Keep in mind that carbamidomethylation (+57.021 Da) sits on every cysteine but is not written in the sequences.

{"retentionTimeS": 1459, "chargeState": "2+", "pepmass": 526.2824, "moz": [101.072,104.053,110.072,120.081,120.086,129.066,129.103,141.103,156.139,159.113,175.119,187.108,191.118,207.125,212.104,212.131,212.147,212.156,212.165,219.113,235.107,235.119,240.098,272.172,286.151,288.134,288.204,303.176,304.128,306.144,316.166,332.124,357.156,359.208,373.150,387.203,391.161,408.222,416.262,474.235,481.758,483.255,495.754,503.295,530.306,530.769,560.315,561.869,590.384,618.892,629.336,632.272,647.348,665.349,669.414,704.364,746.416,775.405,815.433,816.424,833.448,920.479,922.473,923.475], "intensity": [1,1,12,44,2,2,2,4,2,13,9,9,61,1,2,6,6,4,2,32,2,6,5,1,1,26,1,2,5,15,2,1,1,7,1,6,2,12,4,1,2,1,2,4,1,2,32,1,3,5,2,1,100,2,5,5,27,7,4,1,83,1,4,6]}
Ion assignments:
101.072: Q immonium
120.081: F immonium
159.113: internal SV-CO
175.119: y1
187.108: internal SV
191.118: a2
219.113: b2
235.107: internal FS
286.151: y2-NH3
288.134: b3-H2O
303.176: y2
306.144: b3
387.203: b4-H2O
408.222: y8-H2O++
416.262: y3
474.235: b5-H2O
481.758: y9-H2O++
503.295: y4
560.315: y5
629.336: y6-H2O
647.348: y6
746.416: y7
815.433: y8-H2O
816.424: y8-NH3
833.448: y8
Best candidate: AFSVSGSLQR, probability 0.99
Modified residues: none; Chemical formula: C45H74N14O15; Mass error: +4.2 ppm; Intensity explained: 80%; Bond coverage: 8 of 9; From protein: Zinc finger protein 443 (ZNF443, Q9Y2A4); Protein positions: 317-326; Species: Homo sapiens

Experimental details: The sample comes from Homo sapiens. Protease: trypsin. The data were collected using HCD fragmentation.